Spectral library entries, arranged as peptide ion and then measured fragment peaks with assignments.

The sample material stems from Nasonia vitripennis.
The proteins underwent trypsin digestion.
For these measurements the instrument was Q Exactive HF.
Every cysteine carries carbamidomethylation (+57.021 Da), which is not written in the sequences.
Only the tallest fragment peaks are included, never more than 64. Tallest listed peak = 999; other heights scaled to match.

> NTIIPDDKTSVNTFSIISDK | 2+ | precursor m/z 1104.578
    188.102: 43 (a2)
    198.086: 111 (b2-H2O)
    204.086: 30
    216.098: 389 (b2)
    262.138: 73 (y2)
    283.175: 38
    285.156: 25
    301.186: 317 (a3)
    302.504: 52
    311.170: 419 (b3-H2O)
    329.181: 962 (b3)
    349.170: 221 (y3)
    442.264: 267 (b4)
    456.205: 86 (int PDDK)
    462.252: 177 (y4)
    575.337: 31 (y5)
    662.366: 115 (y6)
    743.352: 75
    777.893: 30 (y14^2)
    809.429: 33 (y7)
    874.932: 28 (y16-H2O^2)
    875.438: 42 (y16-NH3^2)
    883.942: 435 (y16^2)
    910.464: 37
    940.478: 104 (y17^2)
    958.445: 34
    997.519: 38
    1024.528: 145 (y9)
    1040.499: 145
    1041.489: 93
    1096.059: 98 (prec-NH3^2)
    1096.543: 39
    1123.580: 29 (y10)
    1184.618: 28 (b11)
    1192.556: 28
    1210.622: 84 (y11)
    1223.660: 27
    1287.603: 37
    1305.625: 84
    1311.689: 142 (y12)
    1312.671: 79
    1418.693: 113
    1439.756: 120 (y13)
    1506.757: 27
    1554.789: 74 (y14)
    1555.760: 80
    1620.771: 44
    1621.740: 30
    1748.852: 82 (y16-H2O)
    1749.857: 100 (y16-NH3)
    1766.880: 999 (y16)
    1879.992: 60
    1880.953: 105
Probability: 99%

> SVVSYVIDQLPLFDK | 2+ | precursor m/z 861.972
    120.081: 125 (F immonium)
    129.103: 89 (y1-H2O)
    130.086: 46 (y1-NH3)
    136.076: 250 (Y immonium)
    147.113: 117 (y1)
    159.113: 394 (a2)
    183.149: 42 (int LP-CO)
    185.165: 39 (int VI-CO)
    187.108: 660 (b2)
    197.128: 51
    199.180: 54
    211.144: 75 (int LP)
    213.159: 44 (int VI)
    214.155: 55
    223.108: 72 (int SY-CO)
    228.134: 63
    235.144: 42 (int YV-CO)
    241.154: 50
    251.103: 100 (int SY)
    262.140: 140 (y2)
    263.139: 54 (int YV)
    268.167: 73 (b3-H2O)
    286.176: 187 (b3)
    305.148: 51
    332.161: 145 (int VSY-H2O)
    337.187: 55
    350.171: 170 (int VSY)
    355.197: 209 (b4-H2O)
    357.176: 67 (int IDQ)
    358.212: 54 (int PLF)
    373.206: 69 (b4)
    391.199: 47 (y3-H2O)
    401.180: 103
    404.217: 41
    409.208: 194 (y3)
    419.193: 134
    421.242: 40
    449.238: 53 (int VVSY)
    473.239: 173 (int PLFD)
    490.261: 44
    491.251: 65 (int YVID)
    500.250: 133
    508.275: 52 (a5)
    518.262: 252 (b5-H2O)
    536.271: 54 (b5)
    601.331: 68 (y5-H2O)
    617.334: 88 (b6-H2O)
    619.345: 999 (y5)
    621.344: 46
    635.336: 55 (b6)
    706.338: 39
    714.393: 55
    732.428: 170 (y6)
    733.418: 81
    779.446: 87
    843.466: 92 (y7-NH3)
    905.485: 83
    975.516: 320 (y8)
    977.537: 61
    1088.599: 495 (y9)
    1187.664: 277 (y10)
    1350.727: 107 (y11)
    1437.759: 186 (y12)
    1536.822: 42 (y13)
Probability: 99%

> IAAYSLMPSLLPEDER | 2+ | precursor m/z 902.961
    129.102: 108
    136.076: 98 (Y immonium)
    147.113: 31
    157.133: 37 (a2)
    169.097: 46
    175.119: 133 (y1)
    185.128: 112 (b2)
    186.123: 37
    201.123: 45 (int SL)
    223.155: 83
    226.118: 49
    251.150: 111
    256.165: 114 (b3)
    261.158: 31
    298.139: 31
    304.161: 208 (y2)
    325.187: 71
    346.175: 39
    367.234: 74
    375.164: 42
    391.238: 39
    413.166: 65
    417.210: 31
    419.241: 57
    438.271: 92
    456.221: 37
    456.291: 32
    488.250: 100 (b5-H2O)
    498.273: 52
    506.261: 84 (b5)
    512.273: 40
    526.260: 44
    569.313: 39
    595.298: 49
    601.336: 36 (b6-H2O)
    619.336: 37
    637.301: 55
    645.283: 180 (y5)
    707.331: 43
    708.381: 35
    723.376: 54
    758.366: 65 (y6)
    775.396: 51
    817.871: 50
    912.472: 46
    958.486: 46 (y8)
    980.444: 70
    991.519: 31
    1000.534: 59
    1055.536: 999 (y9)
    1109.486: 107
    1116.513: 41
    1136.065: 53
    1136.560: 86
    1157.576: 62
    1186.577: 229 (y10)
    1221.667: 32
    1222.613: 44
    1229.610: 34
    1299.662: 78 (y11)
    1337.601: 72
    1386.697: 105 (y12)
    1456.687: 78
    1466.653: 38
Probability: 99%

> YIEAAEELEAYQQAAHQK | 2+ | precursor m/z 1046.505
    175.119: 100
    201.087: 194 (int EA)
    204.087: 212
    243.134: 131 (int IE)
    249.160: 999 (a2)
    258.144: 163 (y2-NH3)
    266.125: 98 (int HQ)
    272.125: 190 (int EAA)
    275.172: 159 (y2)
    277.155: 651 (b2)
    314.172: 173 (int IEA)
    330.131: 101 (int AEE)
    372.178: 101 (int EEL)
    383.156: 101
    385.209: 102 (int IEAA)
    401.167: 167 (int EAAE)
    406.197: 511 (b3)
    412.230: 548 (y3)
    435.187: 186
    477.234: 393 (b4)
    483.269: 361 (y4)
    514.250: 113 (y9-NH3^2)
    520.281: 130 (a5)
    548.271: 206 (b5)
    554.308: 336 (y5)
    564.231: 100
    625.283: 106
    643.296: 171
    665.344: 128
    677.313: 273 (b6)
    682.365: 295 (y6)
    692.338: 329
    793.397: 228 (y7-NH3)
    806.357: 367 (b7)
    808.390: 125 (y14^2)
    810.422: 318 (y7)
    843.909: 103 (y15^2)
    899.412: 152
    908.425: 141 (y16^2)
    919.444: 182 (b8)
    923.987: 133
    956.483: 152
    973.485: 751 (y8)
    975.479: 102
    1027.473: 139
    1037.991: 128 (prec-NH3^2)
    1044.522: 930 (y9)
    1155.558: 144 (y10-H2O)
    1156.544: 147 (y10-NH3)
    1159.639: 204
    1173.563: 996 (y10)
    1269.608: 109
    1286.651: 671 (y11)
    1397.671: 105 (y12-H2O)
    1398.667: 138 (y12-NH3)
    1403.774: 356
    1415.691: 540 (y12)
    1420.664: 107
    1526.729: 116 (y13-H2O)
    1527.723: 122 (y13-H2O+i)
    1544.739: 605 (y13)
    1615.768: 410 (y14)
    1686.821: 231 (y15)
    1815.872: 163
Probability: 99%

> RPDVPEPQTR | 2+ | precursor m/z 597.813
    84.045: 89 (E-H2O immonium)
    84.081: 229
    86.097: 505
    101.071: 105 (Q immonium)
    110.071: 156
    112.087: 118 (R-NH3 immonium)
    129.102: 584
    130.086: 108
    131.118: 108
    136.075: 312
    147.112: 239
    157.108: 280 (y1-H2O)
    173.092: 127
    175.119: 491 (y1)
    185.165: 146
    201.087: 98
    213.087: 187 (int PD)
    213.160: 81
    216.098: 123
    242.149: 365
    244.092: 105
    248.160: 167
    253.177: 213
    254.160: 298 (b2)
    255.145: 122
    259.093: 93
    272.172: 95
    278.113: 95
    284.123: 141
    369.187: 999 (b3)
    468.258: 252 (b4)
    484.254: 130 (y4-NH3)
    501.277: 729 (y4)
    532.280: 121
    533.294: 129
    568.286: 213
    569.362: 85
    579.297: 86
    580.299: 87
    588.293: 89
    588.809: 511 (prec-H2O^2)
    589.304: 947 (prec-NH3^2)
    634.351: 216
    666.351: 95
    683.380: 96
    694.352: 611 (b6)
    725.380: 79
    727.374: 254 (y6)
    763.401: 161
    764.388: 93
    777.337: 87
    826.441: 777 (y7)
    835.434: 90
    836.416: 98
    853.443: 96
    909.478: 95
    919.436: 97
    924.443: 139 (y8-NH3)
    935.481: 181
    941.470: 158 (y8)
    949.455: 84
    952.507: 281
    1038.521: 255 (y9)
    1039.506: 98
Probability: 99%

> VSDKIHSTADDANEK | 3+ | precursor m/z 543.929
    129.102: 674 (y1-H2O)
    130.086: 165 (y1-NH3)
    136.076: 148
    147.112: 373 (y1)
    159.113: 335 (a2)
    173.128: 60
    175.119: 120
    187.107: 243 (b2)
    216.134: 55 (int DK-CO)
    226.117: 57
    234.144: 365
    244.129: 59 (int DK)
    258.144: 144 (y2-H2O)
    260.196: 112
    276.156: 54 (y2)
    299.170: 136
    301.129: 106
    331.162: 54 (int SDK)
    332.193: 131
    346.191: 614
    370.244: 204
    374.237: 175
    397.208: 310
    398.237: 117
    413.725: 139
    426.230: 161
    427.724: 298
    444.243: 171 (int SDKI)
    461.236: 280 (y4)
    471.242: 226
    480.249: 209
    502.746: 131
    510.905: 113 (y14^3)
    526.324: 127
    534.263: 150
    534.748: 151
    535.278: 367
    535.791: 234
    553.305: 137
    554.319: 612
    576.260: 215 (y5)
    581.304: 272
    616.337: 117
    663.380: 139
    664.821: 114 (y12^2)
    680.371: 53 (b6)
    691.277: 129
    691.394: 396
    713.329: 54 (y13-H2O^2)
    713.826: 62 (y13-NH3^2)
    722.336: 276 (y13^2)
    747.841: 54
    748.337: 59
    756.844: 249 (y14-H2O^2)
    757.348: 253 (y14-NH3^2)
    762.326: 320 (y7)
    763.319: 97
    765.854: 999 (y14^2)
    854.441: 204
    863.374: 261 (y8)
    950.411: 346 (y9)
    1069.457: 55 (y10-H2O)
    1070.459: 59 (y10-H2O+i)
    1087.466: 349 (y10)
Probability: 99%